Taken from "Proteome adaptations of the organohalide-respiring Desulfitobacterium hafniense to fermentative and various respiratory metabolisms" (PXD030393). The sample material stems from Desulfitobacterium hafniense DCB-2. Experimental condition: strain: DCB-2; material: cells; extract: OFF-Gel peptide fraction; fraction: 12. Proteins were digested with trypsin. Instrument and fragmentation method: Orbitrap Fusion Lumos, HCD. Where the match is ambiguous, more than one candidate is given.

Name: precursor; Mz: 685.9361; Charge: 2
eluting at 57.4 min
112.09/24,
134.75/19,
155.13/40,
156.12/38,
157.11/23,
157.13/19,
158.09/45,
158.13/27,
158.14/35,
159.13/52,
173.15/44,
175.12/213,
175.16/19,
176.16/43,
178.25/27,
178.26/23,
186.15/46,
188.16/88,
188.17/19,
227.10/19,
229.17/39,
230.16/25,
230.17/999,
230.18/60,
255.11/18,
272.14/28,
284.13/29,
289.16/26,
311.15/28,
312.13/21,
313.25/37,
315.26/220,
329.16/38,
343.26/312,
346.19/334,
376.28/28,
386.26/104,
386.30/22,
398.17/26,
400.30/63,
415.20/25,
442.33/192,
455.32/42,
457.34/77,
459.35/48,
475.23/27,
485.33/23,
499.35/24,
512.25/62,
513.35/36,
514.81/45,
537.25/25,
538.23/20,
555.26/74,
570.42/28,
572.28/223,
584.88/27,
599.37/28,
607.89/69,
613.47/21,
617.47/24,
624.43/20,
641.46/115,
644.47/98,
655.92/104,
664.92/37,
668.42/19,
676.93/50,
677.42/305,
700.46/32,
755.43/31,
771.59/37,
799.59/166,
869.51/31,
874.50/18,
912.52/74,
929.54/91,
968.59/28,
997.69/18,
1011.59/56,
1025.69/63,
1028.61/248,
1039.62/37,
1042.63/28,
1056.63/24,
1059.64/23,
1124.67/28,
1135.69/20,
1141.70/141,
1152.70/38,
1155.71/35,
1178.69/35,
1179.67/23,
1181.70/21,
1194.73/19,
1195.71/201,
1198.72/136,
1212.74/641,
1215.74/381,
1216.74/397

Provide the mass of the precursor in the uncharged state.
1369.858 Da, calculated as (m/z − 1.00728) × 2.

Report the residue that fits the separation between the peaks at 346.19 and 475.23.
Spacing 129.04 -> glutamate (E), residue mass 129.04.

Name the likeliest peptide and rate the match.
(tmt)-IVK(tmt)PEGNR (prob. 0.99)

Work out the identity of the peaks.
[(175.12, "y1"), (289.16, "y2"), (346.19, "y3"), (475.23, "y4"), (572.28, "y5"), (929.54, "y6"), (1028.61, "y7"), (514.81, "y7++"), (343.26, "b1"), (442.33, "b2"), (799.59, "b3"), (1025.69, "b5"), (513.35, "b5++"), (157.11, "y1-H2O"), (158.09, "y1-NH3"), (272.14, "y2-NH3"), (329.16, "y3-NH3"), (555.26, "y5-NH3"), (912.52, "y6-NH3"), (1011.59, "y7-NH3"), (315.26, "a1"), (771.59, "a3"), (997.69, "a5"), (676.93, "precursor-H2O++"), (677.42, "precursor-NH3++"), (284.13, "internal PEG"), (398.17, "internal PEGN"), (112.09, "imm. R-NH3"), (230.17, "whole tag")]